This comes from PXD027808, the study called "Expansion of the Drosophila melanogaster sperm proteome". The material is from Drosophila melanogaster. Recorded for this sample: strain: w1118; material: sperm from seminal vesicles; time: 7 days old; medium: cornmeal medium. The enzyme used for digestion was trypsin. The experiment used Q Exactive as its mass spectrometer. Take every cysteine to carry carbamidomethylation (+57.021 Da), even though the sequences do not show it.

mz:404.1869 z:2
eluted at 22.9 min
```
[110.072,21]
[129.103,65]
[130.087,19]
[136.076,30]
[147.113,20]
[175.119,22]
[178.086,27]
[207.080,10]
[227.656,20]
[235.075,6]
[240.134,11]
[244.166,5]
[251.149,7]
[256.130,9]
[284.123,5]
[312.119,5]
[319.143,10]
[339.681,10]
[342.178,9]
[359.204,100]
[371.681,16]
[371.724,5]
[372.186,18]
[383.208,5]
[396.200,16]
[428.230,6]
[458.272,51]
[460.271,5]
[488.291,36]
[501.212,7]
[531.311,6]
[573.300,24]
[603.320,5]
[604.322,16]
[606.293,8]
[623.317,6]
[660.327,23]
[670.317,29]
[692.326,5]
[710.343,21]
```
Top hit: M(ox)SDVPSR - high, 99%
Elemental formula: C31H54N10O13S; Calculated mass: 806.3593 Da; Matched intensity: 37%; Bond coverage: 5 of 6; Observed mass: 806.359 Da
Fragment annotation:
- 359.204: y3
- 458.272: y4
- 573.300: y5
- 660.327: y6
- 175.119: y1
- 372.186: p-CH4SO²⁺
- 207.080: a2
- 342.178: y3-NH3
- 235.075: b2